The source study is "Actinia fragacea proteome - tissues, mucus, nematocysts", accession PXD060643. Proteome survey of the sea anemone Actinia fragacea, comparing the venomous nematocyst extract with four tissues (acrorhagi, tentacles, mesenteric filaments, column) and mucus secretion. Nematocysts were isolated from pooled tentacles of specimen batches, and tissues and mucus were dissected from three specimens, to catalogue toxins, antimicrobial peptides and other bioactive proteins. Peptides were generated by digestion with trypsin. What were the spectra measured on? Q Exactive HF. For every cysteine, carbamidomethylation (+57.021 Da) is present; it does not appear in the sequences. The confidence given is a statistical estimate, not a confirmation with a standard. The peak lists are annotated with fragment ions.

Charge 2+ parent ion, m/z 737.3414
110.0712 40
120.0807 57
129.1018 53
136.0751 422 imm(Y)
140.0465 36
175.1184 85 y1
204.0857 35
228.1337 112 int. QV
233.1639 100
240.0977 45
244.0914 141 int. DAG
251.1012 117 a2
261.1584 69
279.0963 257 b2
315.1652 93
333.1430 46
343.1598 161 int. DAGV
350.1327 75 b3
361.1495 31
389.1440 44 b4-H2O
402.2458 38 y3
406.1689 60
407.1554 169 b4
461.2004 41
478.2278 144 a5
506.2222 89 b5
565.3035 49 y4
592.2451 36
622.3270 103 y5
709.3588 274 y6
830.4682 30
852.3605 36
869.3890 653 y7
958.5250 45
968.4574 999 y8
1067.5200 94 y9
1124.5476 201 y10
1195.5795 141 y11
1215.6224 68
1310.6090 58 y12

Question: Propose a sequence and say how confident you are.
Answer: YDAGVVCSGYQVR
Estimated probability: 0.99
Competing matches: none close

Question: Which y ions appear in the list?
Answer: y1, y3, y4, y5, y6, y7, y8, y9, y10, y11 and y12.